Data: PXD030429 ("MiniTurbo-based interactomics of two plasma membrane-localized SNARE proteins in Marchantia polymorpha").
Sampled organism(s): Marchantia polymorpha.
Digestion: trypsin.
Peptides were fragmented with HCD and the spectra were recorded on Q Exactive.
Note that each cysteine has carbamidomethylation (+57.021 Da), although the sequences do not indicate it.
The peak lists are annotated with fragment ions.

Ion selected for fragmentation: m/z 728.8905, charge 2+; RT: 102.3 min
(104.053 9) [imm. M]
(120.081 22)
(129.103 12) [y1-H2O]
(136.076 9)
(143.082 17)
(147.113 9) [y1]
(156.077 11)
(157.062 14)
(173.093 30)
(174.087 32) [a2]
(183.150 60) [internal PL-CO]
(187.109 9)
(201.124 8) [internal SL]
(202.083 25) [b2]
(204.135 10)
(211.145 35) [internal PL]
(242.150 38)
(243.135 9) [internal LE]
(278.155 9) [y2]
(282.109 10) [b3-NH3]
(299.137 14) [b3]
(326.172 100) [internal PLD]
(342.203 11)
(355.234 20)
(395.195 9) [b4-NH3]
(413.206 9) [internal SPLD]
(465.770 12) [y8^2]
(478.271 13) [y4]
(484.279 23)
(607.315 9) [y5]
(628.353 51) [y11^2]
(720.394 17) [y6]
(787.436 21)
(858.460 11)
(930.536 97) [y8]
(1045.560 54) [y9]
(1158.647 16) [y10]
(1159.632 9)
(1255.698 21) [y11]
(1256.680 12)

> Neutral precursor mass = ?
From (m/z − 1.00728) × 2 we get 1455.766 Da.

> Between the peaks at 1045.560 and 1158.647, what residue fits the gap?
A gap of 113.087 fits leucine or isoleucine (L/I), residue mass 113.084.

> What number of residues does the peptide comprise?
It contains 13 residues.

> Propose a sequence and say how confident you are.
NSPLDPILESLMK (prob. 99%)

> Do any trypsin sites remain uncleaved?
Count: 0.

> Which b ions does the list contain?
b2 and b3.

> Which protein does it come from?
Remorin C-terminal domain-containing protein (AXG93_4332s1040, A0A176W2E2), residues 314 to 326.

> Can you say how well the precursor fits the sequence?
With a calculated m/z of 728.8894, the error comes to +1.5 ppm.